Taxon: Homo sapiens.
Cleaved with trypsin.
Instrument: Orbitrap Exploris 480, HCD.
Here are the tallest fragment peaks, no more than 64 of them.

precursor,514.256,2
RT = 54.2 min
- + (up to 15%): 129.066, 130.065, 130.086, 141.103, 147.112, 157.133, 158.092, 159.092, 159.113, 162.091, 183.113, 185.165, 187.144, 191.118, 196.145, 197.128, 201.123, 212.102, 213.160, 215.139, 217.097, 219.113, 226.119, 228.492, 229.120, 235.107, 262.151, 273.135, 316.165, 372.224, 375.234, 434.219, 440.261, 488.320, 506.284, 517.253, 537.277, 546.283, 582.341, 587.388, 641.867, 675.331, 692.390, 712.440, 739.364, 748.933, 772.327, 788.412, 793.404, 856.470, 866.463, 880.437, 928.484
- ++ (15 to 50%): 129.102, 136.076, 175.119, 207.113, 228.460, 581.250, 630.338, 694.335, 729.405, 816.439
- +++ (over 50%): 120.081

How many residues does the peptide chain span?
Number of residues: 8.

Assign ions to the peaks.
175.119  y(1)
434.219  y(3)
581.250  y(4)
694.335  y(5)
793.404  y(6)
880.437  y(7)
235.107  b(2)
158.092  y(1)-NH3
517.253  y(4)-CH4SO
630.338  y(5)-CH4SO
729.405  y(6)-CH4SO
816.439  y(7)-CH4SO
217.097  b(2)-H2O
316.165  b(3)-H2O
207.113  a(2)
120.081  F immonium

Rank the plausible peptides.
FSVLM(+15.99)QMR
Assignment confidence: strong, 95%
Other candidates: none in contention